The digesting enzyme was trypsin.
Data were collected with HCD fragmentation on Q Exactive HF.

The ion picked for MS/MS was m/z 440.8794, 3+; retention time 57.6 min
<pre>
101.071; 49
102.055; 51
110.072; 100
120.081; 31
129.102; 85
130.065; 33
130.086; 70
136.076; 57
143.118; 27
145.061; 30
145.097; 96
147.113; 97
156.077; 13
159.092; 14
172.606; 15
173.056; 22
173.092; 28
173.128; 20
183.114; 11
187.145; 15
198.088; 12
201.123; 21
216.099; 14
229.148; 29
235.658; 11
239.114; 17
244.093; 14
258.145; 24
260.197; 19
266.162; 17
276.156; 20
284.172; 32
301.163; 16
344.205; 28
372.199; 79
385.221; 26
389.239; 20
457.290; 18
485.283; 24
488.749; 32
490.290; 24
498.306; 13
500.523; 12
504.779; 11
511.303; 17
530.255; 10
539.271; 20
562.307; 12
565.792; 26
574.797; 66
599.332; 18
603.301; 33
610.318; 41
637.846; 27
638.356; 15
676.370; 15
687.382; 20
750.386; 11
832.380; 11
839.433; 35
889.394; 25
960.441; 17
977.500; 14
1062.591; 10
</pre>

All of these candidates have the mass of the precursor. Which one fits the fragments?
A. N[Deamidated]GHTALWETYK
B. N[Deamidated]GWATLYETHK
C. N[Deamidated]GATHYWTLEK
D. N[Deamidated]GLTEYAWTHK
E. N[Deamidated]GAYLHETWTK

C, sequence N[Deamidated]GATHYWTLEK.

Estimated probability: 0.99
Peaks accounted for: [(147.113, "y1+"), (276.156, "y2+"), (389.239, "y3+"), (490.290, "y4+"), (676.370, "y5+"), (839.433, "y6+"), (488.749, "y7++"), (539.271, "y8++"), (574.797, "y9++"), (603.301, "y10++"), (173.056, "b2+"), (244.093, "b3+"), (129.102, "y1-H2O+"), (130.086, "y1-NH3+"), (258.145, "y2-H2O+"), (565.792, "y9-H2O++"), (145.061, "a2+"), (216.099, "a3+"), (102.055, "imm(E)"), (110.072, "imm(H)"), (136.076, "imm(Y)"), (159.092, "imm(W)")]